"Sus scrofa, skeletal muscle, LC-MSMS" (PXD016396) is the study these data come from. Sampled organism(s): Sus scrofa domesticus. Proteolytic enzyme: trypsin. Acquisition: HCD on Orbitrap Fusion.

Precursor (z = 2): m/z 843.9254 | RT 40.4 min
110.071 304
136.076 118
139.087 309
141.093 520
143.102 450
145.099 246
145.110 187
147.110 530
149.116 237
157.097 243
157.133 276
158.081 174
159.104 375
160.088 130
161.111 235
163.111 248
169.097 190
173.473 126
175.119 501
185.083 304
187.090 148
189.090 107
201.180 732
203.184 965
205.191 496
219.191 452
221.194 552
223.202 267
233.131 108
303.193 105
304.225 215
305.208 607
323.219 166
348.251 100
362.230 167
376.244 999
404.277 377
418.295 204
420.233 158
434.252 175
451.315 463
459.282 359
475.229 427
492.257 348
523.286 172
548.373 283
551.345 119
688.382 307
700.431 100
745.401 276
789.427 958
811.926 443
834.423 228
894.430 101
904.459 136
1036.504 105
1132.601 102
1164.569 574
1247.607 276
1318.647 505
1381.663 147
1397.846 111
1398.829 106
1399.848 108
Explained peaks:
175.119: y1 +R
492.257: y4 +PGY
688.382: y6 +PV
789.427: y7 +T
904.459: y8 +D
1164.569: y10 +PY
523.286: b2 +[+304.2054]-AM[+15.9949]
475.229: y4-NH3
1247.607: y11-CH4SO
811.926: precursor-CH4SO++
136.076: imm(Y)
Candidate sequences:
1. [+304.2054]-AM[+15.9949]PYDTPVPGYR	secure
Error: -1.6 ppm
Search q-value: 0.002
Specificity: one end was not made by the enzyme
Residues whose order the peaks leave open: A1-M2, P3-Y4, P7-V8, P9-Y11